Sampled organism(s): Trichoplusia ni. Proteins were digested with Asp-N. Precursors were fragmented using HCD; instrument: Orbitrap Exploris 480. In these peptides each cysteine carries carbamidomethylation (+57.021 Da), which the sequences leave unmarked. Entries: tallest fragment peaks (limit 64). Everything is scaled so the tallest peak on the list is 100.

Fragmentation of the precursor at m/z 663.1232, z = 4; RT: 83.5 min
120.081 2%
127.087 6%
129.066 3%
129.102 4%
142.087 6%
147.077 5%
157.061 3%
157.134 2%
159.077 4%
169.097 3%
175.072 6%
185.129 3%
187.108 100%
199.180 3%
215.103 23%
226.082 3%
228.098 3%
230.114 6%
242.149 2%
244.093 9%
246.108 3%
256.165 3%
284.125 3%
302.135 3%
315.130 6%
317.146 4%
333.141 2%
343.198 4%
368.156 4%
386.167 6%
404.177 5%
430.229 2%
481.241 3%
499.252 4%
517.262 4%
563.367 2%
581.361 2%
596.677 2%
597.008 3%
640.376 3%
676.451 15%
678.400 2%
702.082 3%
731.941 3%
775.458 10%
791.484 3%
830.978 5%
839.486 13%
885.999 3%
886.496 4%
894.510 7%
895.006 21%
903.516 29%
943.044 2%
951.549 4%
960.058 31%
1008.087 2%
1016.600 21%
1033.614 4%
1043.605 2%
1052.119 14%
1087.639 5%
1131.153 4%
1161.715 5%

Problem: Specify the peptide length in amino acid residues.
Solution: Residues: 24.

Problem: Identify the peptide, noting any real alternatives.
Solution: DVSSSAALIQQSTTVKNKDIRKFL [0.99]

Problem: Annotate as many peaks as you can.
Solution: 187.108 a2 | 960.058 y16²⁺ | 903.516 y15²⁺ | 215.103 b2 | 1016.600 y17²⁺ | 895.006 y15-NH3²⁺ | 676.451 y5 | 1052.119 y18²⁺ | 839.486 y14²⁺ | 775.458 y13²⁺ | 894.510 y15-H2O²⁺ | 230.114 int(SAA) | 175.072 int(SS) | 830.978 y14-NH3²⁺ | 1161.715 y9 | 1087.639 y19²⁺ | 147.077 int(SS-CO) | 343.198 int(SAAL) | 1131.153 y20²⁺ | 1033.614 y8 | 951.549 y16-NH3²⁺ | 317.146 int(QST) | 159.077 int(SA) | 157.061 int(SS-H2O) | 228.098 int(SSA-H2O) | 256.165 int(AAL) | 302.135 b3 | 731.941 y12²⁺ | 791.484 y6 | 284.125 b3-H2O | 185.129 int(AL) | 640.376 y16³⁺ | 246.108 int(SSA) | 242.149 int(IQ) | 1043.605 y18-NH3²⁺ | 563.367 y4 | 157.134 int(AL-CO) | 1008.087 y17-NH3²⁺ | 120.081 F immonium | 581.361 y9²⁺ | 333.141 int(SSSA)

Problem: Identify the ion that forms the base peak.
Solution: The ion at m/z 187.108 is a2, corresponding to the first 2 residues (DV), charge 1+, minus CO.

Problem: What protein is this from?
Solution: Large ribosomal subunit protein uL6 (LOC113497792, A0A7E5VYY3), residues 151 to 174.